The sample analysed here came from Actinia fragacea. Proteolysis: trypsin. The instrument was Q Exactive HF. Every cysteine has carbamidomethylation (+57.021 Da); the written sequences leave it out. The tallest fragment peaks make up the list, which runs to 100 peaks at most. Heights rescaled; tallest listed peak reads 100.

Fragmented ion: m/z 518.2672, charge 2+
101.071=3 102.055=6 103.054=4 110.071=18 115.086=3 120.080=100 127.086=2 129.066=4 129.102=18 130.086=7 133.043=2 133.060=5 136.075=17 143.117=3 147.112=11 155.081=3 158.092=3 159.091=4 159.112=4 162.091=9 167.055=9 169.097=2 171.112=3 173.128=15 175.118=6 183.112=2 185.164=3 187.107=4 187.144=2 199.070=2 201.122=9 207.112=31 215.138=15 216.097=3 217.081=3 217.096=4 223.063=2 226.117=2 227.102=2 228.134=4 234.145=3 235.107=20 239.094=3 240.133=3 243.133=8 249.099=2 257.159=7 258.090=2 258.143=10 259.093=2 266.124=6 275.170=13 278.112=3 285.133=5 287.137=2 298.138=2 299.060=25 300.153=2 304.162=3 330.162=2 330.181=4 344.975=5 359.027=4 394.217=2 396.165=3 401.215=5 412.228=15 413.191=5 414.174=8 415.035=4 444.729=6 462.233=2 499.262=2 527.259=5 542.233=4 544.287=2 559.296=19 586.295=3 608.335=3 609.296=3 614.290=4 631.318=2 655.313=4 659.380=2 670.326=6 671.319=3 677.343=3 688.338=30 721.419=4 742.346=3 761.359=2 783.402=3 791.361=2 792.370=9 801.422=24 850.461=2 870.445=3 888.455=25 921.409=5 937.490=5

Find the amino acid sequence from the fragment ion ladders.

Given a precursor m/z of 518.2672 and a charge of 2+, the neutral mass equals 1034.520 Da.

The y ions, taken from the C-terminus, build up from water plus a proton (19.018):
y1 147.112: +128.094 = K
y2 275.170: +128.058 = Q
y3 412.228: +137.058 = H
y4 559.296: +147.068 = F
y5 688.338: +129.042 = E
y6 801.422: +113.084 = L/I
y7 888.455: +87.033 = S
End of the y ladder to MH+: 147.07 = F

The b series is read from the N-terminus and starts from a proton (1.007):
b2 235.107: +234.100 = a gap that fits A + Y, or F + S, or H + P (order open)
b? 761.359: +526.252 = residues not identified by this step
Taking water and the last b ion from MH+ leaves 256.16 = a gap that fits K + Q (order open)

The spectrum matches FSIEFHQK, whose calculated mass is 1034.519 Da. Note that the steps do not separate L from I.

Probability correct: 99%
Peak annotations: {"147.112": "y1+", "275.170": "y2+", "412.228": "y3+", "559.296": "y4+", "688.338": "y5+", "801.422": "y6+", "401.215": "y6++", "888.455": "y7+", "444.729": "y7++", "235.107": "b2+", "761.359": "b6+", "129.102": "y1-H2O+", "130.086": "y1-NH3+", "257.159": "y2-H2O+", "258.143": "y2-NH3+", "394.217": "y3-H2O+", "670.326": "y5-H2O+", "870.445": "y7-H2O+", "217.096": "b2-H2O+", "330.181": "b3-H2O+", "207.112": "a2+", "173.128": "internal SI-CO", "183.112": "internal SI-H2O", "201.122": "internal SI", "215.138": "internal IE-CO", "243.133": "internal IE", "266.124": "internal HQ", "285.133": "internal FH", "330.162": "internal SIE", "396.165": "internal EFH-H2O", "413.191": "internal FHQ", "414.174": "internal EFH", "527.259": "internal IEFH", "542.233": "internal EFHQ", "101.071": "imm Q", "102.055": "imm E", "110.071": "imm H", "120.080": "imm F"}